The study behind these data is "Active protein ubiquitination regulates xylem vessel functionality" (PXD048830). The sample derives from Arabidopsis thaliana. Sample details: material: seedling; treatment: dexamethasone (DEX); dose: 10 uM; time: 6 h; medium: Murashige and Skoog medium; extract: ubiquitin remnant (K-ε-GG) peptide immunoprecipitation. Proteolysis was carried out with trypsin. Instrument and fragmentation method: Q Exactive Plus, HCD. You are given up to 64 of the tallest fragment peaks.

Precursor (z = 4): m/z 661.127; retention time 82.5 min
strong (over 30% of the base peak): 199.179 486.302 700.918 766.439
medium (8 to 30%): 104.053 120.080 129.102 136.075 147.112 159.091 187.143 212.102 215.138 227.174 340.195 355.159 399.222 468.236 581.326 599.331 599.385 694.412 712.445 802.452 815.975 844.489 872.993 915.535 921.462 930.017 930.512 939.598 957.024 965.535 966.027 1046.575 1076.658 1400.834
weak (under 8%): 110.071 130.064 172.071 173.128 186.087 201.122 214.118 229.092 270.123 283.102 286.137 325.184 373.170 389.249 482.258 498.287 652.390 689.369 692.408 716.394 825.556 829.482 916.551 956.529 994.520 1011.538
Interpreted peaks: y1 at 147.112; y2 at 389.249; y3 at 486.302; y4 at 599.385; y6 at 825.556; y7 at 939.598; y8 at 1076.658; y10²⁺ at 652.390; y11 at 1400.834; y11²⁺ at 700.918; y12²⁺ at 766.439; y13²⁺ at 815.975; y14²⁺ at 844.489; y15²⁺ at 872.993; y16²⁺ at 930.017; y17²⁺ at 965.535; b2 at 227.174; b4 at 399.222; b5 at 498.287; b6 at 599.331; b11 at 1011.538; y1-H2O at 129.102; y11-NH3²⁺ at 692.408; y17-NH3²⁺ at 957.024; b6-H2O at 581.326; b7-H2O at 694.412; b11-NH3 at 994.520; a2 at 199.179; internal-NG at 172.071; internal-VT-CO at 173.128; internal-AN at 186.087; internal-TI-CO at 187.143; internal-VT at 201.122; internal-PN at 212.102; internal-GGV at 214.118; internal-TI at 215.138; internal-NGG at 229.092; internal-LGD at 286.137; internal-PNI at 325.184; internal-PK[+114.0429] at 340.195; internal-GDVT at 373.170; internal-PNIHNL at 689.369; immonium M at 104.053; immonium H at 110.071; y16²⁺ iso1 at 930.512
Peptide: LLGDVTIANGGVMPNIHNLLLPK[+114.0429]K - very strong
Modified residues: a diglycine remnant of ubiquitin on K23; Elemental formula: C118H201N33O33S; Theoretical neutral mass: 2640.4785 Da; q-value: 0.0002; Measured neutral mass: 2640.479 Da